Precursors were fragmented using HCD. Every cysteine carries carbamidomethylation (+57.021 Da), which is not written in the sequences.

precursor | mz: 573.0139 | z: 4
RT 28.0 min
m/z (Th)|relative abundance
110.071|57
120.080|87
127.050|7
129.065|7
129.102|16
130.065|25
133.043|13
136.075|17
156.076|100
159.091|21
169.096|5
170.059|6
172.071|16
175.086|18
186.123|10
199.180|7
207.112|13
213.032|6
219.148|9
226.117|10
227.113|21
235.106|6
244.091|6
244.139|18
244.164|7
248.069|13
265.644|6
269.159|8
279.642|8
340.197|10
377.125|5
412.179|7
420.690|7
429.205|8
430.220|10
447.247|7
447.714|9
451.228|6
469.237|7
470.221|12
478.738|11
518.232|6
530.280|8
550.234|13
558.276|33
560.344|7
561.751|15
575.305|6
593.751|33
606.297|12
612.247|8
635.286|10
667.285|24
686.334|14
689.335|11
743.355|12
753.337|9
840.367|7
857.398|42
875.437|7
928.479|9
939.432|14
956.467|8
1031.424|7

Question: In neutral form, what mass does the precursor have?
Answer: A neutral mass of 2288.026 Da follows from (m/z − 1.00728) × 4.

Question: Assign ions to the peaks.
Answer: y1 +H (156.076), y2 +L (269.159), y3 +A (340.197), y4 +E (469.237), y5 +H (606.297), y6 +M(ox) (753.337), y8 +SV (939.432), y8^2+ (470.221), y9^2+ +C (550.234), y10^2+ +S (593.751), y11^2+ +F (667.285), b2 +SR (244.139), b3 +W (430.220), b4 +Q (558.276), b4^2+ (279.642), b5 +Q (686.334), b6 +G (743.355), b7 +N (857.398), b7^2+ (429.205), b8 +V (956.467), b8^2+ (478.738), y4-H2O (451.228), y4-H2O^2+ (226.117), y6-CH4SO (689.335), y8-CH4SO (875.437), y9-CH4SO^2+ (518.232), y10-CH4SO^2+ (561.751), y11-CH4SO^2+ (635.286), b2-NH3 (227.113), b7-NH3 (840.367), b7-NH3^2+ (420.690), a4 (530.280), GN internal (172.071), FS-CO internal (207.112), FS internal (235.106), SC internal (248.069), H immonium (110.071), F immonium (120.080), C(cam) immonium (133.043), W immonium (159.091)

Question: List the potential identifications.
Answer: SRWQQGNVFSCSVM(ox)HEALH
Probability: 0.99

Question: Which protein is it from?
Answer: Immunoglobulin gamma-1 heavy chain (P0DOX5), residues 417 to 435 (not unique: other genes encoding it, 2).